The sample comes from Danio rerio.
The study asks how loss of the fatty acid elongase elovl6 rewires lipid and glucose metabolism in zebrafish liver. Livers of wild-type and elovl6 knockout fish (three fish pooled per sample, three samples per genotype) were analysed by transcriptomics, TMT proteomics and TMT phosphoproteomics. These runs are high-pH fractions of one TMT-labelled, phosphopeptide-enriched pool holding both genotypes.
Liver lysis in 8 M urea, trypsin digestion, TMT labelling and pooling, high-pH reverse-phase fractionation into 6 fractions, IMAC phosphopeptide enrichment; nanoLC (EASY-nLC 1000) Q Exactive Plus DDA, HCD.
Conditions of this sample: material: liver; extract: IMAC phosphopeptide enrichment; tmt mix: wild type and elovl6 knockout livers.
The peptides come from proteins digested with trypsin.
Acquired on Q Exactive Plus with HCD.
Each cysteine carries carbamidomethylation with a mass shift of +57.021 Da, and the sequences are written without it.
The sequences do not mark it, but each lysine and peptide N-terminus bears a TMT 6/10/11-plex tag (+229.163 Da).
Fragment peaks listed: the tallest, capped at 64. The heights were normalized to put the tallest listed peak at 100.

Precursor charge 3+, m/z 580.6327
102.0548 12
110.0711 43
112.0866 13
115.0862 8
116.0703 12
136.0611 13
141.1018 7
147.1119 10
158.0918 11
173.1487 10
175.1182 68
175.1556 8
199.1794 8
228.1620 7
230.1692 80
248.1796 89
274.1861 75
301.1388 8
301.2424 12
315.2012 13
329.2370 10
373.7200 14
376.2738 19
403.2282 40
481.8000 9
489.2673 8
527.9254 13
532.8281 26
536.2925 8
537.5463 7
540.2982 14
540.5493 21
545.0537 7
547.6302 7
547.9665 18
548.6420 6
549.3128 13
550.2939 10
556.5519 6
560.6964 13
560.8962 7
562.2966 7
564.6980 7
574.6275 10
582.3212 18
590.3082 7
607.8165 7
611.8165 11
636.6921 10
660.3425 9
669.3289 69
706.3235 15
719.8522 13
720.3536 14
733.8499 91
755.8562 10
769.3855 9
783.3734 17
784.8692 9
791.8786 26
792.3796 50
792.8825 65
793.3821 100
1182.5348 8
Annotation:
- 175.1182: y1
- 274.1861: y2
- 403.2282: y3
- 706.3235: y9^2+
- 329.2370: b1
- 489.2673: b2
- 611.8165: b6^2+
- 669.3289: b7^2+
- 733.8499: b8^2+
- 158.0918: y1-17
- 301.2424: a1
- 590.3082: a3
- 574.6275: precursor-18^3+
- 720.3536: int CSKD
- 102.0548: Imm-E
- 112.0866: Imm-R-17
- 230.1692: tag ion
Top candidate: VCECSKDEVR 99%
Mods: only the fixed ones; Calculated monoisotopic mass: 1738.8748 Da; Protein: Integrin beta (itgb1b, Q3YAA0); Residues: 496-505; Observed mass: 1738.876 Da